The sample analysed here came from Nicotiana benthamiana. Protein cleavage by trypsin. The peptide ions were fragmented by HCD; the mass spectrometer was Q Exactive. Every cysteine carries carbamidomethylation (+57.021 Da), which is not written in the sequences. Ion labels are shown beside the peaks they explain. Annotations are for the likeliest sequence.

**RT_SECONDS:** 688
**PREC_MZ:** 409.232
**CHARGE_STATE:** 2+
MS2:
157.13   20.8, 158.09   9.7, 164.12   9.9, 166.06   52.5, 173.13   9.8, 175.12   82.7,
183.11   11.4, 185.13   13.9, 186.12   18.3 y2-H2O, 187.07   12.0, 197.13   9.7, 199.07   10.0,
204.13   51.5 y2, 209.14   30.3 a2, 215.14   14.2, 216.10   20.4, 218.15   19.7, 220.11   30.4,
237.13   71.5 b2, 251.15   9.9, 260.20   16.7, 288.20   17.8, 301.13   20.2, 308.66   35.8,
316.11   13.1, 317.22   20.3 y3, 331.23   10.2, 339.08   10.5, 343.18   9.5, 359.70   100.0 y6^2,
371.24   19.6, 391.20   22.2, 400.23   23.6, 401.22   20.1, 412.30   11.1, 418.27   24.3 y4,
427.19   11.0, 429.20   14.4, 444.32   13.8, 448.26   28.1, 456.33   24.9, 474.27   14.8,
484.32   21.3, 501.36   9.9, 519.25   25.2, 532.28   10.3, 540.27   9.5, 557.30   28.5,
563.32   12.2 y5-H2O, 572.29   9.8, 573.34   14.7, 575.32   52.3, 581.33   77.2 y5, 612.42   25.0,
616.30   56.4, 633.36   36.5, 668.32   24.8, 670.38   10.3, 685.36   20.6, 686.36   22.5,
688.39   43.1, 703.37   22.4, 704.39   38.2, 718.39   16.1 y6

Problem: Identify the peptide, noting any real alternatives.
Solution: VHYTLGK
Certainty: 98%
Also possible: none close

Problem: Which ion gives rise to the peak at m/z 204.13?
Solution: mz=204.13; ion=y2; description=the last 2 residues (GK), charge 1+

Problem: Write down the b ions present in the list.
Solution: b2.

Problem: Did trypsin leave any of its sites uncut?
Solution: Zero.

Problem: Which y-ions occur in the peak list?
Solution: y2, y3, y4, y5 and y6.